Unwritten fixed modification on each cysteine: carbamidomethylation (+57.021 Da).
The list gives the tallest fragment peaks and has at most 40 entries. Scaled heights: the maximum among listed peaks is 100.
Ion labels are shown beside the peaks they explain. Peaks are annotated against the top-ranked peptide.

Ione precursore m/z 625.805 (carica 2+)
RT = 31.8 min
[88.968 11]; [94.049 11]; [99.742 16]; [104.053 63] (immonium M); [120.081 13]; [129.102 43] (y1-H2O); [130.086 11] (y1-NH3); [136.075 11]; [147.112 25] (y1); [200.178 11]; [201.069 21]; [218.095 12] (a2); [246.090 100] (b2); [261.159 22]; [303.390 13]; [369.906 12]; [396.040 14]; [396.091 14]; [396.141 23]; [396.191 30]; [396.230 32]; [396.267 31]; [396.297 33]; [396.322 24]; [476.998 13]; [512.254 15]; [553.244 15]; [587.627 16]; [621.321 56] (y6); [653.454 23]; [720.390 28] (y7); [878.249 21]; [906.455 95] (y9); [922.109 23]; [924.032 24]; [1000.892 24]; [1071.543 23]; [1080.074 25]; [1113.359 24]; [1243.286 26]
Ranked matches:
1. MNVGEVTGQSTK [90%]
PTMs: none | Formula: C50H87N15O20S | Calculated mass: 1249.5973 Da | Explained intensity: 41% | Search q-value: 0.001 | Source protein: Ubiquitin associated protein 2 (A0A5K4F6F3) | Position in protein: 493-504 | Precursor neutral mass: 1249.595 Da | Residues the ladder does not order: M1-N2, G4-E5, T7-T11

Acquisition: The material is from Schistosoma mansoni. Dissected worm fragments were sonicated, denatured with RapiGest, reduced, alkylated and trypsin-digested; 700 ng of peptides per run were separated over a 90 min gradient on a Q Exactive HF in positive mode with Top16 DDA. Conditions of this sample: material: esophageal fragment of adult worm; time: adult, 45 days after mouse infection. Proteins were subjected to digestion with trypsin. These spectra were measured on Q Exactive HF.